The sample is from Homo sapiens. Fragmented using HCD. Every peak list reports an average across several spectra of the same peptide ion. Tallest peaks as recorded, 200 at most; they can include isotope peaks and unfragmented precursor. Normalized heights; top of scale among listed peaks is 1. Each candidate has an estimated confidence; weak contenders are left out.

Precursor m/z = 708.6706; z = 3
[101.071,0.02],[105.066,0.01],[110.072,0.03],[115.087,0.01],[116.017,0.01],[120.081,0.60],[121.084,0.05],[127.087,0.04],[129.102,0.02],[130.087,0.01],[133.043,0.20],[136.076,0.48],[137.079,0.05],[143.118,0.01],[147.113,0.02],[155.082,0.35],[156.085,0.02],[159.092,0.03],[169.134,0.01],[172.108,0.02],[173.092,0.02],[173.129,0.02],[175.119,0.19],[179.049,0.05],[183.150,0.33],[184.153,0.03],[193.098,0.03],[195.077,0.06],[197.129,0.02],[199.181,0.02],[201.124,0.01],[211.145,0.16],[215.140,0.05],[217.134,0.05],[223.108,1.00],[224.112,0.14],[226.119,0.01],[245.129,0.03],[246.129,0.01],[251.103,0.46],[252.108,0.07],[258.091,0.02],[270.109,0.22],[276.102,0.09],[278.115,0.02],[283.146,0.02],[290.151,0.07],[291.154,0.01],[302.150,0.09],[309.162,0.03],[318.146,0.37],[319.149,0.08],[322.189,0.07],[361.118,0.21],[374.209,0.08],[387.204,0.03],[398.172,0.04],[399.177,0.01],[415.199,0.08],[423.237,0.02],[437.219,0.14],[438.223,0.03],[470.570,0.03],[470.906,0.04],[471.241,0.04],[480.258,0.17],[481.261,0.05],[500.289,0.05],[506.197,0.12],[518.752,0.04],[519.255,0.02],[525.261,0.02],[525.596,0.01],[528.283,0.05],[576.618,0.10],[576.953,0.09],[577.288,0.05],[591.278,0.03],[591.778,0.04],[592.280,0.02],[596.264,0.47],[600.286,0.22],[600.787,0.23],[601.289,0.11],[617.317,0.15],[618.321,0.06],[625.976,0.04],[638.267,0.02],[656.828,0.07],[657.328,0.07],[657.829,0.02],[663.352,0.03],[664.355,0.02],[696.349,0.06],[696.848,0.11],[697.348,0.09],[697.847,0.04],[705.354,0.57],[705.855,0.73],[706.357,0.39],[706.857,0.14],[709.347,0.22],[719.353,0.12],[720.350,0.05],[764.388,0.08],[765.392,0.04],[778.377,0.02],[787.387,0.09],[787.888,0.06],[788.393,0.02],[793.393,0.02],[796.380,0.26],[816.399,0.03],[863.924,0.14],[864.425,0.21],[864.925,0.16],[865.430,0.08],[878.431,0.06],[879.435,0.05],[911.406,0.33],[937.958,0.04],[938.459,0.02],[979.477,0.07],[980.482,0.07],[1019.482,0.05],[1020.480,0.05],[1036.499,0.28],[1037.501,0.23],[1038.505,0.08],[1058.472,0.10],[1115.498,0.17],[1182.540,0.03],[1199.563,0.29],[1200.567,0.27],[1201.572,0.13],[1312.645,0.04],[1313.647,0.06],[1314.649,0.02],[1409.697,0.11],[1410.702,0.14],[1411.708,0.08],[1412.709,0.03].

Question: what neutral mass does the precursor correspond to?
2122.990 Da, from (m/z − 1.00728) × 3.

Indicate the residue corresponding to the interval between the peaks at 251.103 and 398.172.
The peaks are 147.069 apart, matching phenylalanine (F) with residue mass 147.068.

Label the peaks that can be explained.
175.119 y1 | 322.189 y2 | 423.237 y3 | 480.258 y4 | 617.317 y5 | 309.162 y5++ | 764.388 y6 | 878.431 y7 | 979.477 y8 | 1036.499 y9 | 518.752 y9++ | 1199.563 y10 | 600.286 y10++ | 1312.645 y11 | 656.828 y11++ | 1409.697 y12 | 705.354 y12++ | 863.924 y15++ | 251.103 b2 | 398.172 b3 | 1019.482 y9-NH3 | 1182.540 y10-NH3 | 591.278 y10-H2O++ | 696.349 y12-H2O++ | 778.377 y13-NH3++ | 223.108 a2 | 127.087 internal PG-CO | 155.082 internal PG | 183.150 internal PI-CO | 211.145 internal PI | 217.134 internal FP-CO | 245.129 internal FP | 302.150 internal FPG | 318.146 internal PGY | 374.209 internal YPI | 399.177 internal NFH | 415.199 internal PGYP | 528.283 internal PGYPI | 110.072 imm. H | 120.081 imm. F | 136.076 imm. Y | 121.084 imm. F M+1 | 137.079 imm. Y M+1 | 156.085 internal PG M+1 | 184.153 internal PI-CO M+1 | 224.112 a2 M+1 | 252.108 b2 M+1 | 319.149 internal PGY M+1 | 481.261 y4 M+1 | 519.255 y9++ M+1 | 591.778 y10-H2O++ M+1 | 592.280 y10-H2O++ M+2 | 600.787 y10++ M+1 | 601.289 y10++ M+2 | 618.321 y5 M+1 | 657.328 y11++ M+1 | 657.829 y11++ M+2 | 705.855 y12++ M+1 | 706.357 y12++ M+2 | 706.857 y12++ M+3 | 765.392 y6 M+1 | 864.425 y15++ M+1 | 864.925 y15++ M+2 | 865.430 y15++ M+3 | 879.435 y7 M+1 | 980.482 y8 M+1 | 1020.480 y9-NH3 M+1 | 1037.501 y9 M+1 | 1038.505 y9 M+2 | 1200.567 y10 M+1 | 1201.572 y10 M+2 | 1313.647 y11 M+1 | 1314.649 y11 M+2 | 1410.702 y12 M+1 | 1411.708 y12 M+2 | 1412.709 y12 M+3

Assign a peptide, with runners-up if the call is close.
SYFPGYPIYGTNFHGTFR
Estimated probability: 0.99

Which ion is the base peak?
m/z 223.108 corresponds to a2, i.e. the first 2 residues (SY), charge 1+, minus CO.